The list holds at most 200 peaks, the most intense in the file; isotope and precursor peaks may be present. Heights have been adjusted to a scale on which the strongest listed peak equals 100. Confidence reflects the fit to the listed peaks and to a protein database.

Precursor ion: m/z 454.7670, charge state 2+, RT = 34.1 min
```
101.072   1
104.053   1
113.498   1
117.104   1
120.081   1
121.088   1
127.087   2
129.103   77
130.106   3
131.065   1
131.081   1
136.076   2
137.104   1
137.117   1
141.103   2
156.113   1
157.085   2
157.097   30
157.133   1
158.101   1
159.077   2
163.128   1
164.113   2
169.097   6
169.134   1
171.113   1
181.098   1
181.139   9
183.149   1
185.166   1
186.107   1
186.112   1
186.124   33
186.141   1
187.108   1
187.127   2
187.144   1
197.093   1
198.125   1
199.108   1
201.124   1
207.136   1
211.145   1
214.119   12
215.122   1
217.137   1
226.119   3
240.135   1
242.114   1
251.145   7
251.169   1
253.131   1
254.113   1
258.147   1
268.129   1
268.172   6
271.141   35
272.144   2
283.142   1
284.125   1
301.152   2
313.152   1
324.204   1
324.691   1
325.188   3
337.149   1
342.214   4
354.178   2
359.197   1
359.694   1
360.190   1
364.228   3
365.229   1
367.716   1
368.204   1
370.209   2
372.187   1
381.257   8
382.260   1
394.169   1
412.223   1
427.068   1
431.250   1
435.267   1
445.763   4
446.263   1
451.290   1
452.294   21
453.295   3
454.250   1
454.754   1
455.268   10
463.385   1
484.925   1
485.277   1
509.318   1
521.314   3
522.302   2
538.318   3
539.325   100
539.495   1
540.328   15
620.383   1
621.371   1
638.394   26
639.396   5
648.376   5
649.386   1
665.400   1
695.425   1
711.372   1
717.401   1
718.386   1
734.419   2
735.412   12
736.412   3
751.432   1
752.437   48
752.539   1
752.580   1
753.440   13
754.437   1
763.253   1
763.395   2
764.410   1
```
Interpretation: GVNVSALSR[Label:13C(6)] - confident
PTMs: a heavy SILAC label on R9
Precursor mass error: +1.3 ppm
Intensity explained: 86%
Bond coverage: 7 of 8
Organism: Homo sapiens
What each peak is:
m/z 129.103: a2+
m/z 130.106: a2+ M+1
m/z 131.081: int(SA-CO)
m/z 157.097: b2+
m/z 158.101: b2+ M+1
m/z 159.077: int(SA)
m/z 163.128: y1-H2O+
m/z 164.113: y1-NH3+
m/z 169.097: int(VS-H2O)
m/z 181.139: y1+
m/z 186.124: int(VN-CO)
m/z 187.108: int(VS)
m/z 187.127: int(VN-CO) M+1
m/z 201.124: int(LS)
m/z 214.119: int(VN)
m/z 215.122: int(VN) M+1
m/z 240.135: int(VSA-H2O)
m/z 251.145: y2-NH3+
m/z 253.131: b3-H2O+
m/z 254.113: b3-NH3+
m/z 258.147: int(VSA)
m/z 268.172: y2+
m/z 271.141: b3+
m/z 272.144: b3+ M+1
m/z 283.142: int(NVS-H2O)
m/z 301.152: int(NVS)
m/z 342.214: a4+
m/z 364.228: y3-NH3+
m/z 365.229: y3-NH3+ M+1
m/z 367.716: y7-H2O++
m/z 370.209: b4+
m/z 372.187: int(NVSA)
m/z 381.257: y3+
m/z 382.260: y3+ M+1
m/z 435.267: y4-NH3+
m/z 445.763: prec-H2O++
m/z 446.263: prec-H2O++ M+1
m/z 452.294: y4+
m/z 453.295: y4+ M+1
m/z 521.314: y5-H2O+
m/z 522.302: y5-NH3+
m/z 539.325: y5+
m/z 540.328: y5+ M+1
m/z 620.383: y6-H2O+
m/z 621.371: y6-NH3+
m/z 638.394: y6+
m/z 639.396: y6+ M+1
m/z 711.372: b8-NH3+
m/z 735.412: y7-NH3+
m/z 736.412: y7-NH3+ M+1
m/z 752.437: y7+
m/z 753.440: y7+ M+1
m/z 754.437: y7+ M+2

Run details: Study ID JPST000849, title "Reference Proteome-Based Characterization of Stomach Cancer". Biological source: Homo sapiens. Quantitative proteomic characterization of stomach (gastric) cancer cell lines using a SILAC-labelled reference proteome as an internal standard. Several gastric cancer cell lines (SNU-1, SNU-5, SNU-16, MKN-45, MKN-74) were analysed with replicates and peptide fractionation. Gastric cancer cell lysates mixed with a heavy SILAC-labelled reference proteome, digested, peptides fractionated, and fractions analysed by LC-MS/MS on a Q Exactive. Conditions of this sample: strain: MKN-74; material: cells; health: stomach cancer; fraction: fraction 7. Proteins were digested with trypsin. Peptides were fragmented with HCD and the spectra were recorded on Q Exactive.